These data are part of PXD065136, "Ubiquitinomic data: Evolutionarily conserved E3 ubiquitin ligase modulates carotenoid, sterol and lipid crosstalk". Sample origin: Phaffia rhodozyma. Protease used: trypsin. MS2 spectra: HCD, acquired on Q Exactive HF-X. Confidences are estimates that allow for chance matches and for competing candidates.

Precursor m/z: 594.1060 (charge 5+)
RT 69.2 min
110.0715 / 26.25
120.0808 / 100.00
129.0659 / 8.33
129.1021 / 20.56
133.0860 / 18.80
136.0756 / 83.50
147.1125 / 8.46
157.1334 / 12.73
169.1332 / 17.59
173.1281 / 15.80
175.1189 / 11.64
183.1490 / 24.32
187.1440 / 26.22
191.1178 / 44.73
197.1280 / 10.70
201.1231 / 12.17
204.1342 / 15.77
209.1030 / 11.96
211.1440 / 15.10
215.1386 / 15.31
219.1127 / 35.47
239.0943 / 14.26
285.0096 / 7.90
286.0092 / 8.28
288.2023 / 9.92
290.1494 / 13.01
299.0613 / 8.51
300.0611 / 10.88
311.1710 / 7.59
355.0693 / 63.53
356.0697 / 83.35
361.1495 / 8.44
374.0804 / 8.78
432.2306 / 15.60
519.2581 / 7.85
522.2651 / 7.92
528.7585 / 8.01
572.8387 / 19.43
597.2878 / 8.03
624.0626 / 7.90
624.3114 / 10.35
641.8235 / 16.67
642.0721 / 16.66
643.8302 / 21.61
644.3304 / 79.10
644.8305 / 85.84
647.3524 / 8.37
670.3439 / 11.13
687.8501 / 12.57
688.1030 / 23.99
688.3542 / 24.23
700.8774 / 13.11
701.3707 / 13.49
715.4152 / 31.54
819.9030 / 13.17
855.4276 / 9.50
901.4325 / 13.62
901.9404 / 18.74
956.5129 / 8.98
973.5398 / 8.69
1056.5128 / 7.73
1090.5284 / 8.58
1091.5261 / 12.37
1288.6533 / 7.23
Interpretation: FAAIAHESKPIYGIQFHAEVTHSPMGK - 0.90
Monoisotopic mass: 2965.4909 Da | Share of listed intensity explained: 34% | From protein: GMP synthase [glutamine-hydrolyzing] (A0A0F7SW37) | Organism: Phaffia rhodozyma | Precursor neutral mass: 2965.494 Da | Cleavage: one end was not made by the enzyme | Order not fixed by the main ion series: F1-A2, A5-I11, G13-F16, A18-H22, P24-M25
What each peak is:
147.1125	y1
204.1342	y2
432.2306	y4
519.2581	y5
1056.5128	y10
528.7585	y10^2
597.2878	y11^2
819.9030	y15^2
901.4325	y16^2
855.4276	y23^3
219.1127	b2
290.1494	b3
129.1021	y1-H2O
191.1178	a2
110.0715	immonium H
120.0808	immonium F
136.0756	immonium Y
901.9404	y16^2 isotope